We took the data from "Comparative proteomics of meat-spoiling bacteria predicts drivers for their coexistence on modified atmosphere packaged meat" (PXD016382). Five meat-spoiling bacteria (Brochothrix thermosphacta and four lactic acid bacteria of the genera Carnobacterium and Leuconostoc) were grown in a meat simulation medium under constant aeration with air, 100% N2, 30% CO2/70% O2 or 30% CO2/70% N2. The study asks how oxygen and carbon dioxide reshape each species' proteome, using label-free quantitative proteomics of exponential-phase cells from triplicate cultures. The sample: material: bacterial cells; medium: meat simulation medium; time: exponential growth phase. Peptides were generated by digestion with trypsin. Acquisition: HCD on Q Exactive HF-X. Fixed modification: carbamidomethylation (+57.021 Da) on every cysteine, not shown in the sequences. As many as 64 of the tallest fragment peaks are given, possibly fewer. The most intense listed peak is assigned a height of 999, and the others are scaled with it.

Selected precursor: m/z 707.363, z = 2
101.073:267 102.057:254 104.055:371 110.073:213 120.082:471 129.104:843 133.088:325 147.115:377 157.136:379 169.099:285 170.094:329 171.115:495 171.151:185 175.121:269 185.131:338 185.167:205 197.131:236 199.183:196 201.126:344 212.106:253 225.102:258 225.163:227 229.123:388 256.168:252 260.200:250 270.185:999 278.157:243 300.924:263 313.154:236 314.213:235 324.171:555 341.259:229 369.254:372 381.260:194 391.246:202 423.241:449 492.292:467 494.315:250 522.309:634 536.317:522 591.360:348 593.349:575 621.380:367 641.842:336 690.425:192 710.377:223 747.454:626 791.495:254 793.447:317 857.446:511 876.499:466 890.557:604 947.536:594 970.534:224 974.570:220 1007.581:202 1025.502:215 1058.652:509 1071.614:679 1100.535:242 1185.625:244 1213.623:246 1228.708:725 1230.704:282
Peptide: MPNTLFQM[Oxidation]LFR
Estimated confidence: highly likely
Formula: C64H100N16O16S2
Theoretical neutral mass: 1412.6945 Da
Matched intensity: 15%
Bond coverage: 6 of 10
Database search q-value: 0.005
Protein match: Pyruvate carboxylase (RAK27_16805, A0AAW9K6R5)
Position in protein: 600-610
Organism: Carnobacterium maltaromaticum
Observed mass: 1412.711 Da
Order not fixed by the main ion series: N3-T4, Q7-F10
Matched peaks:
101.073 267 imm Q
102.057 254 ?
104.055 371 imm M
110.073 213 ?
120.082 471 imm F
129.104 843 ?
133.088 325 ?
147.115 377 ?
157.136 379 ?
169.099 285 ?
170.094 329 ?
171.115 495 ?
171.151 185 ?
175.121 269 y1+
185.131 338 ?
185.167 205 ?
197.131 236 ?
199.183 196 ?
201.126 344 ?
212.106 253 ?
225.102 258 ?
225.163 227 ?
229.123 388 ?
256.168 252 ?
260.200 250 ?
270.185 999 ?
278.157 243 ?
300.924 263 ?
313.154 236 ?
314.213 235 ?
324.171 555 ?
341.259 229 ?
369.254 372 ?
381.260 194 ?
391.246 202 ?
423.241 449 ?
492.292 467 ?
494.315 250 ?
522.309 634 ?
536.317 522 ?
591.360 348 ?
593.349 575 ?
621.380 367 ?
641.842 336 y10++
690.425 192 ?
710.377 223 y5+
747.454 626 ?
791.495 254 ?
793.447 317 y6-CH4SO+
857.446 511 y6+
876.499 466 ?
890.557 604 ?
947.536 594 ?
970.534 224 y7+
974.570 220 ?
1007.581 202 y8-CH4SO+
1025.502 215 ?
1058.652 509 ?
1071.614 679 ?
1100.535 242 ?
1185.625 244 y9+
1213.623 246 ?
1228.708 725 ?
1230.704 282 ?